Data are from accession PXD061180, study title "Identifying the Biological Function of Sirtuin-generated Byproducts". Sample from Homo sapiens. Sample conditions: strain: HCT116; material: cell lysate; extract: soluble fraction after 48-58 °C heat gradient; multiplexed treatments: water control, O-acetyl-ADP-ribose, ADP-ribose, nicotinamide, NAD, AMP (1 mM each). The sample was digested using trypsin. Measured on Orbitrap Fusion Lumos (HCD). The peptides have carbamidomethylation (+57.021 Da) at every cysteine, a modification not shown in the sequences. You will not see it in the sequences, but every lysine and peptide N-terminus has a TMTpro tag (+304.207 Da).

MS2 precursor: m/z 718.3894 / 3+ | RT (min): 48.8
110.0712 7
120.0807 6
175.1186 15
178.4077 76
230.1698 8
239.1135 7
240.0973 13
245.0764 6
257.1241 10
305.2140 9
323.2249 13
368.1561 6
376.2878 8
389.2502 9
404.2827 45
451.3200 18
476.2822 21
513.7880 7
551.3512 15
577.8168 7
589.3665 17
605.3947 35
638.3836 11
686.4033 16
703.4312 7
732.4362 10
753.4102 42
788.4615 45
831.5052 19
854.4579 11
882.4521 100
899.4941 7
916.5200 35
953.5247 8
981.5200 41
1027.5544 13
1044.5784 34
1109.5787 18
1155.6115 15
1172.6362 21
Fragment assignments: {"175.1186": "y1", "389.2502": "y3", "476.2822": "y4", "589.3665": "y5", "788.4615": "y7", "916.5200": "y8", "1044.5784": "y9", "1172.6362": "y10", "404.2827": "b1", "551.3512": "b2", "638.3836": "b3", "753.4102": "b4", "882.4521": "b5", "981.5200": "b6", "1109.5787": "b7", "899.4941": "y8-NH3", "1027.5544": "y9-NH3", "513.7880": "y9-H2O++", "1155.6115": "y10-NH3", "577.8168": "y10-H2O++", "376.2878": "a1", "854.4579": "a5", "953.5247": "a6", "245.0764": "internal DE", "257.1241": "internal QQ", "120.0807": "immonium F", "305.2140": "tag ion"}
Leading candidate: VFSDEVQQQAQLSTIR (prob. 0.99)
PTMs: only the fixed ones
Molecular formula: C87[13C]7H154N24[15N]2O31
Calculated monoisotopic mass: 2152.1449 Da
Error: +0.7 ppm
Intensity explained: 71%
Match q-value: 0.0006
Protein match: Eukaryotic translation initiation factor 3 subunit L (EIF3L, Q9Y262)
Measured neutral mass: 2152.146 Da